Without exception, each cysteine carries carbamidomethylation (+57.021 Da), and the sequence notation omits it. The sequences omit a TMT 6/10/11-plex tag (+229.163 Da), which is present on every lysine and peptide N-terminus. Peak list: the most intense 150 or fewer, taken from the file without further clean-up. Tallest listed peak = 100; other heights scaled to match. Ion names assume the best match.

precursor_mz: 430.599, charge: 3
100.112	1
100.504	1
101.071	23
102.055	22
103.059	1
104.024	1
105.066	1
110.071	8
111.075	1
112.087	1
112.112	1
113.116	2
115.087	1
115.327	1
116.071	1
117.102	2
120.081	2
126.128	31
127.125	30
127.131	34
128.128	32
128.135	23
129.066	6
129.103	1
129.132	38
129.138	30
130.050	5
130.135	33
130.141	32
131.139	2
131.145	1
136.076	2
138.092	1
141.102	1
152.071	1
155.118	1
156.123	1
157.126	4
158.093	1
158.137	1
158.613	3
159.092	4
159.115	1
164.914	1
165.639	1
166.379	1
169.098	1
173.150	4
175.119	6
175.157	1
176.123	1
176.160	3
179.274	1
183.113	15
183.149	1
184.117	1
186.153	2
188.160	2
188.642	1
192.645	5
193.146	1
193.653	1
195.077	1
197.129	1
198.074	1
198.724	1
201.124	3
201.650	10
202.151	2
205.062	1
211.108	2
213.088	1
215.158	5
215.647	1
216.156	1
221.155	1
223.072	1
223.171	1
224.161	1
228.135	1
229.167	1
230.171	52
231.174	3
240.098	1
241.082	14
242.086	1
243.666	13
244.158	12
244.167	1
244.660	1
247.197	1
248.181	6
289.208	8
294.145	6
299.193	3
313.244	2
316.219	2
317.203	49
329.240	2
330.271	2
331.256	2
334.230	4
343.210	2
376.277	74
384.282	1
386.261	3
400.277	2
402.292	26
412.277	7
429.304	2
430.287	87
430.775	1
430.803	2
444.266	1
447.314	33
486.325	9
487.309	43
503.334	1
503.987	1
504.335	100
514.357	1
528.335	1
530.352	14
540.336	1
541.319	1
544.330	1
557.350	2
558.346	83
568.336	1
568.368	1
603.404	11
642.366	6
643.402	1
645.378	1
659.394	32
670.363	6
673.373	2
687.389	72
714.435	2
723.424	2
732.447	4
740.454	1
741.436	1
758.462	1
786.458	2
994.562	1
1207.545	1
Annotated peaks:
y1	376.28
y1(2+)	188.64
y2	504.34
y3	603.40
y4	732.45
b1	317.20
b3	558.35
b4	687.39
b5	786.46
y2-H2O	486.33
y2-NH3	487.31
y2-NH3(2+)	244.16
y4-H2O	714.44
b2-H2O	412.28
b3-H2O	540.34
b3-NH3	541.32
b4-NH3	670.36
a1	289.21
a2	402.29
a3	530.35
a4	659.39
a5	758.46
VQ internal	228.14
Imm-Q	101.07
Imm-E	102.06
cleaved tag	230.17
reporter	126.13
reporter	127.13
reporter	127.13
reporter	128.13
reporter	128.14
reporter	129.13
reporter	129.14
reporter	130.14
reporter	130.14
reporter	131.14
reporter	131.15
Imm-E+i	103.06
cleaved tag+i	231.17
y2-NH3(2+)+i	244.66
Best hit: SIQEVQK [very likely]
Calculated mass: 1288.7756 Da
Intensity explained: 74%
Cleavages seen: 5 of 6
Organism: Homo sapiens
Stretches of unproven order: I2-Q3

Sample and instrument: Sample source (organism): Homo sapiens. Protease: trypsin. The mass spectrometer was Q Exactive HF-X. Charge deconvolution was applied to those fragments whose charge was readable.